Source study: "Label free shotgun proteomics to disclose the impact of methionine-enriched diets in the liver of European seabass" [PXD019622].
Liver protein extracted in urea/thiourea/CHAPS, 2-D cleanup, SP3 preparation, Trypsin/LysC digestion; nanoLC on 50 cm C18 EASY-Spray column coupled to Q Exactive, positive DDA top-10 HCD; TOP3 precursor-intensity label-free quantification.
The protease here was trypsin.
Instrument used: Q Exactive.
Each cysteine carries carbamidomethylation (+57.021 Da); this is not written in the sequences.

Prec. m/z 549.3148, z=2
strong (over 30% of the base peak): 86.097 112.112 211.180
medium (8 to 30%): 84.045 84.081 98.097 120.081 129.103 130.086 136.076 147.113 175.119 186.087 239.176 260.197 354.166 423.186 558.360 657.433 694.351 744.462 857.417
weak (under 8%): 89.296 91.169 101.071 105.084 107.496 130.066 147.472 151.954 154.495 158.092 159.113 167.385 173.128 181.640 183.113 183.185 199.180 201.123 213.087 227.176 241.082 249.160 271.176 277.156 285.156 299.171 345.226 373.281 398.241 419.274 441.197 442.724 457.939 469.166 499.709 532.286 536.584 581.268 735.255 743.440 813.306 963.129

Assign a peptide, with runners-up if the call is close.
{"[Gln->pyro-Glu]-QELSVGQLLK": "99%"}

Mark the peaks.
147.11 → y1
260.20 → y2
373.28 → y3
558.36 → y5
657.43 → y6
744.46 → y7
241.08 → b2
354.17 → b3
441.20 → b4
129.10 → y1-H2O
130.09 → y1-NH3
423.19 → b4-H2O
84.05 → a1
213.09 → a2
285.16 → int VGQ
299.17 → int GQL
398.24 → int VGQL
84.08 → imm K-NH3
86.10 → imm L/I
101.07 → imm Q

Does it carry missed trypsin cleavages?
No missed cleavages.

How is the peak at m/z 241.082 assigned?
m/z 241.082 is b2: the first 2 residues (QE), charge 1+.

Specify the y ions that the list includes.
y1, y2, y3, y5, y6 and y7.

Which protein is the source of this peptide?
Acyl-coenzyme A thioesterase 11 (acot11a, A0A8C4D5Q0), residues 52 to 61.